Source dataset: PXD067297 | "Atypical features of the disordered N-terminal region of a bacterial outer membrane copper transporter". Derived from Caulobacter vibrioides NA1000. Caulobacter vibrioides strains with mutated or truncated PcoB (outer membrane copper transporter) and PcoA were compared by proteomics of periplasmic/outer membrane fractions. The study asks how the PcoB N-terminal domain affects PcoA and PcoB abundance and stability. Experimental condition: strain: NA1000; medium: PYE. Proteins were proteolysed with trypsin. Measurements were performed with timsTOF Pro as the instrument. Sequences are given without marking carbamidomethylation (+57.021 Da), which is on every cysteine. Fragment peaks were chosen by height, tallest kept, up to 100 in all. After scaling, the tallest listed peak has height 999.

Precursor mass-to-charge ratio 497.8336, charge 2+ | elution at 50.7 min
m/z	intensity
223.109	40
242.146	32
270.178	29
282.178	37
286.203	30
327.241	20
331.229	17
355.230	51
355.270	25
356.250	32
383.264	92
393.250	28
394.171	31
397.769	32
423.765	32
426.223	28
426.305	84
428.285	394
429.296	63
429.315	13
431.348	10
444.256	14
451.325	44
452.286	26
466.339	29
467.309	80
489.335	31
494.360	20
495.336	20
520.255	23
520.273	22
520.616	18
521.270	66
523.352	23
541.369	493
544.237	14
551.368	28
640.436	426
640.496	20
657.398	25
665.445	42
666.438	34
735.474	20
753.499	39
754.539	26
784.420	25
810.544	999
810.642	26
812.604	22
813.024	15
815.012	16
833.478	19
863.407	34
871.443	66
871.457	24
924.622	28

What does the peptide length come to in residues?
It has 10 residues.

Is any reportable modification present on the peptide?
Nope.

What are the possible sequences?
ALGLVLPALK
Reliability: 0.99
Could also be: none

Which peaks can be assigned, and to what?
242.146 is b3, 270.178 is int(GLV), 282.178 is int(LPA), 331.229 is y3, 355.230 is b4, 383.264 is int(LGLV), 428.285 is y4, 541.369 is y5, 640.436 is y6, 735.474 is b8, 810.544 is y8

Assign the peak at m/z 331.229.
m/z 331.229, ion y3, the last 3 residues (ALK), charge 1+.

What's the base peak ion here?
The ion y8 accounts for m/z 810.544: the last 8 residues (GLVLPALK), charge 1+.

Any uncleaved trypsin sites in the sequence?
There are none.